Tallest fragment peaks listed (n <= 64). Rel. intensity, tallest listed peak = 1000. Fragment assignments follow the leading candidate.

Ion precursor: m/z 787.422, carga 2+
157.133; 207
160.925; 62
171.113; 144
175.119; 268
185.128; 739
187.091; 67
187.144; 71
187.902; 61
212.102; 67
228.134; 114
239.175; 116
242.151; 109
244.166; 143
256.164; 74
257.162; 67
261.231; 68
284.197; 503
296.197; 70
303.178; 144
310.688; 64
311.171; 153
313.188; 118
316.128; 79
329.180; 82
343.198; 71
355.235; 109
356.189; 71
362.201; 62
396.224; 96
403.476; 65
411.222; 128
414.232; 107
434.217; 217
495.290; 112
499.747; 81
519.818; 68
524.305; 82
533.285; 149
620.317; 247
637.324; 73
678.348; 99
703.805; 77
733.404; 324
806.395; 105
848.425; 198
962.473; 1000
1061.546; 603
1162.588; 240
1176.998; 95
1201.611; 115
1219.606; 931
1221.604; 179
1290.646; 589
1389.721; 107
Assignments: 175.119 = y1, 303.178 = y3, 434.217 = y4, 533.285 = y5, 620.317 = y6, 733.404 = y7, 848.425 = y8, 962.473 = y9, 1061.546 = y10, 1162.588 = y11, 1219.606 = y12, 1290.646 = y13, 1389.721 = y14, 185.128 = b2, 284.197 = b3, 355.235 = b4, 1201.611 = y12-H2O, 637.324 = y13-NH3^2+, 495.290 = b6-H2O, 157.133 = a2, 171.113 = internal-AV, 228.134 = internal-VAG, 242.151 = internal-AVA, 329.180 = internal-VAGT
Assignment: LAVAGTVNDLSVMGAR (firm)
PTMs: none | Chemical formula: C66H116N20O22S | Monoisotopic mass: 1572.8294 Da | Explained intensity: 73% | Backbone bonds with an ion: 13 of 15 | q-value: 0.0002 | Protein's organism: Aquifex aeolicus | Precursor neutral mass: 1572.829 Da

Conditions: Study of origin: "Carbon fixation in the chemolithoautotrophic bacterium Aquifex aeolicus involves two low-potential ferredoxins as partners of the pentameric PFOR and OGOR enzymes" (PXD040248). Sample origin: Aquifex aeolicus. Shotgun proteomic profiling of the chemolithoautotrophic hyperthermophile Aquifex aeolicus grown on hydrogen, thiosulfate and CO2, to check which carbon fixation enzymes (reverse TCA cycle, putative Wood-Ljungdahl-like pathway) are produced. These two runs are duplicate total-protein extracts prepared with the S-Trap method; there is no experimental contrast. Experimental condition: strain: VF5; material: cells; medium: SME mineral medium with thiosulfate under H2/CO2; time: late exponential phase; extract: total protein extract (5% SDS), S-Trap digestion. enzyme=trypsin. Precursors were fragmented using HCD; instrument: Q Exactive.